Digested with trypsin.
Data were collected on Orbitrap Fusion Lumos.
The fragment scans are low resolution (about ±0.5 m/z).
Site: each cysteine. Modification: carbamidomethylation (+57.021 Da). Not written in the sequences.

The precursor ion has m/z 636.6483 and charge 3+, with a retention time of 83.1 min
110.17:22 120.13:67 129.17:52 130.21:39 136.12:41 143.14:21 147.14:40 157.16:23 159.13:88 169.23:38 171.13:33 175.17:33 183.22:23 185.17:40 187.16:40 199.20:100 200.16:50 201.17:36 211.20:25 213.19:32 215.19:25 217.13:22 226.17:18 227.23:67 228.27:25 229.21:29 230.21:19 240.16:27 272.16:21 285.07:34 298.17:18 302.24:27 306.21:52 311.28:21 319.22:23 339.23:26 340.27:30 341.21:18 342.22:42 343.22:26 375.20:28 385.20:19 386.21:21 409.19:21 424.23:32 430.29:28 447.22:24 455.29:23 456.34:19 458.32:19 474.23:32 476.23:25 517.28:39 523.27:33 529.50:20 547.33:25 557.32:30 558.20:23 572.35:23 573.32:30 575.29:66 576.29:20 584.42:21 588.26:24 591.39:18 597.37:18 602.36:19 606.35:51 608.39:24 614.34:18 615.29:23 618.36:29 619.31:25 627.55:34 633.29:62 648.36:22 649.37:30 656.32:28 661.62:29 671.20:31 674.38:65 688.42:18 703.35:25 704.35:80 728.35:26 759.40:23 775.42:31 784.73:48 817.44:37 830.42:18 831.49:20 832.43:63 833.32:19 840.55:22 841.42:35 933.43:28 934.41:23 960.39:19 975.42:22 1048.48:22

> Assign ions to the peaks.
y1 147.14
y3 319.22
y4 447.22
y5 633.29
y6 704.35
y7 775.42
y8 832.43
y9 933.43
y10 1048.48
b2 199.20
b5 476.23
b6 575.29
b7 674.38
b9 975.42
y5-H2O 615.29
b6-H2O 557.32
b7-H2O 656.32
a2 171.13
a6 547.33
immonium Y 136.12
immonium W 159.13
b6 iso1 576.29
y8 iso1 833.32

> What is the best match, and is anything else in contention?
TPGGYVVWDTGAAWQATK
ID confidence: secure, 99%
Competing matches: none close

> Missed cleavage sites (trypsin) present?
None were missed.

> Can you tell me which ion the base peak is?
The annotation at m/z 199.20 is b2, which stands for the first 2 residues (TP), charge 1+.